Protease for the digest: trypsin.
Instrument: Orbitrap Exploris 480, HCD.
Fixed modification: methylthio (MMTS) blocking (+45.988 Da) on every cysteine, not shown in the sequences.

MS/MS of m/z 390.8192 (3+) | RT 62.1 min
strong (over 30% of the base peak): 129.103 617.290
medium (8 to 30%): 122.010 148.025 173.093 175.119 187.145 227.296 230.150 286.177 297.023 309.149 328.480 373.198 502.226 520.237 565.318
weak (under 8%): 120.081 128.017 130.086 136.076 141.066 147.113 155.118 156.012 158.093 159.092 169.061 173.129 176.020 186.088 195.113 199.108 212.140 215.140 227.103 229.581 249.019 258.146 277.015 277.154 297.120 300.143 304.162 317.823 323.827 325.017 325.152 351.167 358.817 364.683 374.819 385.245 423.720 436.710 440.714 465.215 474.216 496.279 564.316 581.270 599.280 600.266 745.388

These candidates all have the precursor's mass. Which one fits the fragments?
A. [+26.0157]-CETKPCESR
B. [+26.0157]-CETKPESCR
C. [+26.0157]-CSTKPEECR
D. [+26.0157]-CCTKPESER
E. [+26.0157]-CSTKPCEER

D = [+26.0157]-CCTKPESER. Matched b and y fragment ions: 2 for A, 2 for B, 2 for C, 10 for D and 3 for E.

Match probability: 0.90
Annotation:
* 175.119 = y1+ +R
* 304.162 = y2+ +E
* 520.237 = y4+ +ES
* 617.290 = y5+ +P
* 309.149 = y5++
* 745.388 = y6+ +K
* 373.198 = y6++
* 423.720 = y7++ +T
* 176.020 = b1+ +[+26.0157]-C
* 325.017 = b2+ +C
* 158.093 = y1-NH3+
* 502.226 = y4-H2O+
* 599.280 = y5-H2O+
* 600.266 = y5-NH3+
* 300.143 = y5-H2O++
* 364.683 = y6-NH3++
* 148.025 = a1+
* 297.023 = a2+
* 199.108 = internal-PE-CO
* 212.140 = internal-TK-H2O
* 227.103 = internal-PE
* 230.150 = internal-TK